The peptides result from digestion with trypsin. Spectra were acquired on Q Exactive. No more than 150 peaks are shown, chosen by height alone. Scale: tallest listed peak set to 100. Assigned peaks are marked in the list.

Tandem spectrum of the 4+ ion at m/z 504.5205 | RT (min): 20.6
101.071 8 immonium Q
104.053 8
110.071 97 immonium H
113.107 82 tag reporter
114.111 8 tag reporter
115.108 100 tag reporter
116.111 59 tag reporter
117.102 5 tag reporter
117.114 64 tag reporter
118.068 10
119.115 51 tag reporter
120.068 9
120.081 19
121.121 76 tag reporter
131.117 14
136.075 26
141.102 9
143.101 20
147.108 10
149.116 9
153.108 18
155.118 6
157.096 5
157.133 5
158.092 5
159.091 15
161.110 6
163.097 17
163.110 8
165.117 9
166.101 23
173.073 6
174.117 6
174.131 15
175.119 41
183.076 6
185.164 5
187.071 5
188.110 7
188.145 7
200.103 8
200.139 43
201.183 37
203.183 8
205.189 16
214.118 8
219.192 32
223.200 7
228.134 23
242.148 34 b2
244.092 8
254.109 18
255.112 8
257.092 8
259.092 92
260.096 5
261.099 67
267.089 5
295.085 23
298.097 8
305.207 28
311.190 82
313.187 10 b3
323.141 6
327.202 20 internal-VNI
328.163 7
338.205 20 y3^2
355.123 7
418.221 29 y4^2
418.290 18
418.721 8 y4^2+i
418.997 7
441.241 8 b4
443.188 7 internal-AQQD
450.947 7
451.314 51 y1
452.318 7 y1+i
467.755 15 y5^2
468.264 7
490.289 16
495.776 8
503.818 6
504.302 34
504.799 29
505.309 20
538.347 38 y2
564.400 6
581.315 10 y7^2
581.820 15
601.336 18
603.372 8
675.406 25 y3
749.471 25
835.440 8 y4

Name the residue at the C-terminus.
Lysine, i.e. K.

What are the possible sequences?
1. LQAQQDAVNIVC(cam)HSK(itraq8) (very high)

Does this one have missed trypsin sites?
The peptide contains none.

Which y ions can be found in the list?
y1, y2, y3, y4, y5 and y7.

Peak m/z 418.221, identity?
The peak at m/z 418.221 belongs to y4^2, i.e. the last 4 residues (CHSK), charge 2+.